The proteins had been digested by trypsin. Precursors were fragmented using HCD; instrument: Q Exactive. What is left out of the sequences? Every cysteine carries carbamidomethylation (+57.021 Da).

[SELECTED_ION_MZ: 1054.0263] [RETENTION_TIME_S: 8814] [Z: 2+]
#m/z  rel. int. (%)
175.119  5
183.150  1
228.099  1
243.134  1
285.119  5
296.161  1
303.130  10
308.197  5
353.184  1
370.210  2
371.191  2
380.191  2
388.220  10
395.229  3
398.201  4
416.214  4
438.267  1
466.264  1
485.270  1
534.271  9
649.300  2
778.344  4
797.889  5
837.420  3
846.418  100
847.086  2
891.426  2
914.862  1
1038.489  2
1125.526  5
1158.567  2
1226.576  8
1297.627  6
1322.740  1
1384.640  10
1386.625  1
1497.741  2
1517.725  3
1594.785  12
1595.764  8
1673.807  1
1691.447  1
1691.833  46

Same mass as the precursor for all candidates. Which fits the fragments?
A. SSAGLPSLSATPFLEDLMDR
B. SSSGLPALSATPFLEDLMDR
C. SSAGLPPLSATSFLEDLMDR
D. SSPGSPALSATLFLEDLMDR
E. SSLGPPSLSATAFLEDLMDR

Choice C, SSAGLPPLSATSFLEDLMDR. b and y ion matches: 12 for A, 6 for B, 16 for C, 7 for D and 6 for E.

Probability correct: 0.99
Ions assigned: y_1 at 175.12 | b_3-H2O at 228.10 | LE internal at 243.13 | b_4-H2O at 285.12 | b_4 at 303.13 | LPP internal at 308.20 | a_5 at 388.22 | PPLS internal at 395.23 | b_5-H2O at 398.20 | b_5 at 416.21 | PPLSA internal at 466.26 | y_4 at 534.27 | y_5 at 649.30 | y_6 at 778.34 | y_14++ at 797.89 | y_15-H2O++ at 837.42 | y_15++ at 846.42 | y_7 at 891.43 | y_8 at 1038.49 | y_9 at 1125.53 | y_10 at 1226.58 | y_12 at 1384.64 | y_13 at 1497.74 | y_14 at 1594.79 | y_15-H2O at 1673.81 | y_15 at 1691.83